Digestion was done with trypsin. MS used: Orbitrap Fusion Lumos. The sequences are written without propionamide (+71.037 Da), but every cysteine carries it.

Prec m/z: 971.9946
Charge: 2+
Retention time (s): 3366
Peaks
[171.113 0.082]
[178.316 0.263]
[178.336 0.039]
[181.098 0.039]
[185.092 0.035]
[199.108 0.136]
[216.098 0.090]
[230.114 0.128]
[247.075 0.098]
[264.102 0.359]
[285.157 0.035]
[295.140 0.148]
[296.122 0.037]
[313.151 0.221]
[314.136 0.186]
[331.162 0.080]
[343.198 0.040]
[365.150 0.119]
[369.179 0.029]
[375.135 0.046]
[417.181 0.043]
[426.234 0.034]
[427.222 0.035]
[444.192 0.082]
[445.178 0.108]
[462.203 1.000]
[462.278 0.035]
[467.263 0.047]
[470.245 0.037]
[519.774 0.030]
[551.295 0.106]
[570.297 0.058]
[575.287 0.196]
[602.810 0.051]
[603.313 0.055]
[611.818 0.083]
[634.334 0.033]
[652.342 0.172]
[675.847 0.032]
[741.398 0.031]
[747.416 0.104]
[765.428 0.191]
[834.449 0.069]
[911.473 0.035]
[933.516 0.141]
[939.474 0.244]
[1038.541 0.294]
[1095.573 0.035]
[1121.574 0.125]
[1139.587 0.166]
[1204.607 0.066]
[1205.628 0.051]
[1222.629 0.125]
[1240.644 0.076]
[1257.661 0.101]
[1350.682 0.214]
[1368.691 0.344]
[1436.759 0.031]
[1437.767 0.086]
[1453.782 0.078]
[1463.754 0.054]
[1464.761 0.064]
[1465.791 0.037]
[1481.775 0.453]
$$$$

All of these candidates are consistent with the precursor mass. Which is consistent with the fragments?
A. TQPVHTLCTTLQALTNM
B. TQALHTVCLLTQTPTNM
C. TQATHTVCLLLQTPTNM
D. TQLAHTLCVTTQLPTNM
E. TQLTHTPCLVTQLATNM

D. How many b and y ions match? 4 for A, 10 for B, 9 for C, 19 for D and 4 for E.

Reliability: confident, 99%
Annotated peaks: 171.113 int PT-CO, 181.098 int PT-H2O, 199.108 int PT, 216.098 int TN, 230.114 b2, 247.075 y2-NH3, 264.102 y2, 295.140 int PTN-H2O, 313.151 int PTN, 331.162 int TTQ, 343.198 b3, 365.150 y3, 426.234 int LPTN, 444.192 y4-H2O, 445.178 y4-NH3, 462.203 y4, 470.245 b8²⁺, 519.774 b9²⁺, 551.295 b5, 570.297 b10²⁺, 575.287 y5, 611.818 b11-H2O²⁺, 634.334 b6-H2O, 652.342 b6, 675.847 b12-H2O²⁺, 741.398 b13²⁺, 747.416 b7-H2O, 765.428 b7, 911.473 a8, 939.474 b8, 1038.541 b9, 1121.574 b10-H2O, 1139.587 b10, 1222.629 b11-H2O, 1240.644 b11, 1350.682 b12-H2O, 1368.691 b12, 1453.782 a13, 1464.761 b13-NH3, 1481.775 b13